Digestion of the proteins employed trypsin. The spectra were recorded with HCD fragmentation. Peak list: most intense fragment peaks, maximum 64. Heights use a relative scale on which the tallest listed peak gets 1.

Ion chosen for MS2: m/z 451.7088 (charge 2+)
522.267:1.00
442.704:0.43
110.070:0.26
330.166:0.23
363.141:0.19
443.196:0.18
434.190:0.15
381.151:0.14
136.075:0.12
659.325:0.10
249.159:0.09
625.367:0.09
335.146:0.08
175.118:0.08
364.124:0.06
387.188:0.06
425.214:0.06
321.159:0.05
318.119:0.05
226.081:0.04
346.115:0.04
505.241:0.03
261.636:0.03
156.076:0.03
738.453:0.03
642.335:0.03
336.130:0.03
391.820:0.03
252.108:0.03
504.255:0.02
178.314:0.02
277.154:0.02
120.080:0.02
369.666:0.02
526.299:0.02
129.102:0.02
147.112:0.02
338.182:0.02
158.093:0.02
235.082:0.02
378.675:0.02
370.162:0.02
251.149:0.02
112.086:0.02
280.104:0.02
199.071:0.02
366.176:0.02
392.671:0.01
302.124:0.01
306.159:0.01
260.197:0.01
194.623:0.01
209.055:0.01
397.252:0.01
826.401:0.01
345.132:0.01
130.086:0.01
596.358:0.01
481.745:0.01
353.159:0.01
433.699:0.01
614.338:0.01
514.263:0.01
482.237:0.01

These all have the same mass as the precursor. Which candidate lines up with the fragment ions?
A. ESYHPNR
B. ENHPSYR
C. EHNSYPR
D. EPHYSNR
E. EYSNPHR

Best fit: B

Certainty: 0.99
Marked peaks: 522.267 y4, 442.704 p-H2O²⁺, 110.070 imm. H, 330.166 y5²⁺, 363.141 b3-H2O, 443.196 p-NH3²⁺, 381.151 b3, 136.075 imm. Y, 659.325 y5, 175.118 y1, 364.124 b3-NH3, 387.188 y6²⁺, 425.214 y3, 321.159 y2-NH3, 226.081 b2-H2O, 505.241 y4-NH3, 261.636 y4²⁺, 252.108 internal-NH, 504.255 y4-H2O, 338.182 y2, 158.093 y1-NH3, 378.675 y6-NH3²⁺, 112.086 imm. R-NH3, 353.159 a3